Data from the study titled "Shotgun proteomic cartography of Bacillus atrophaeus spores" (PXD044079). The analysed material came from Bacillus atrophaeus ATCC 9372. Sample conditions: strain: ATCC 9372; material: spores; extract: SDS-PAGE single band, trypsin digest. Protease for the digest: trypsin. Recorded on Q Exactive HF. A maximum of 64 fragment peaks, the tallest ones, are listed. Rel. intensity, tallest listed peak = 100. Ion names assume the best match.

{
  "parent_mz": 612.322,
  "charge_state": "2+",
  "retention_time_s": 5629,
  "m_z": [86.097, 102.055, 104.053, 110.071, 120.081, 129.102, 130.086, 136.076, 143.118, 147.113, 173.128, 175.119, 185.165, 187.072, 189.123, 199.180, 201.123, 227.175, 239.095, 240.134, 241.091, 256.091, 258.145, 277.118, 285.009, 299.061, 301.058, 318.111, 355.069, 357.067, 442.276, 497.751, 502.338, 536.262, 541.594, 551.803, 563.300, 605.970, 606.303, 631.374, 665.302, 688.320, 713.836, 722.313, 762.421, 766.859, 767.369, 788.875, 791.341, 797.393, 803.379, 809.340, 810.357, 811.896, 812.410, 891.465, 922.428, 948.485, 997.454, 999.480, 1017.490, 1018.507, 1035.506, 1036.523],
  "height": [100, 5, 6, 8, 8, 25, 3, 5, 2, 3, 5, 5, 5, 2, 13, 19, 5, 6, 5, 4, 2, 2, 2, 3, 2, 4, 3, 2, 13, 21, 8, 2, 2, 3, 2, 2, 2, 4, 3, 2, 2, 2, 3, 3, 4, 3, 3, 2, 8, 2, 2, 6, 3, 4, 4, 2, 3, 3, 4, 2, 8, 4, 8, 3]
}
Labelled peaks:
m/z 86.097: Imm-L/I
m/z 199.180: a2
m/z 189.123: y2
m/z 120.081: Imm-F
m/z 1035.506: b9
m/z 227.175: b2
m/z 104.053: Imm-M
m/z 102.055: Imm-E
m/z 173.128: SI-CO internal
m/z 201.123: SI internal
m/z 997.454: y9
m/z 762.421: b6
m/z 948.485: b8
m/z 277.118: FE internal
m/z 631.374: b5
m/z 502.338: b4
m/z 891.465: b7
m/z 318.111: MEG internal
m/z 258.145: y3-H2O
m/z 187.072: EG internal
Top hit: LIKFEMEGSIG
Confidence in the match: confident
PTMs: none
Elemental formula: C55H90N12O17S
Monoisotopic mass: 1222.6268 Da
Explained intensity: 50%
Bonds covered: 7 of 10
Protein: FeS cluster formation protein (BATR1942_14250, A0ABM5M0W1)
Location: 455-465
Precursor neutral mass: 1222.629 Da
Residues the ladder does not order: K3-F4, I10-G11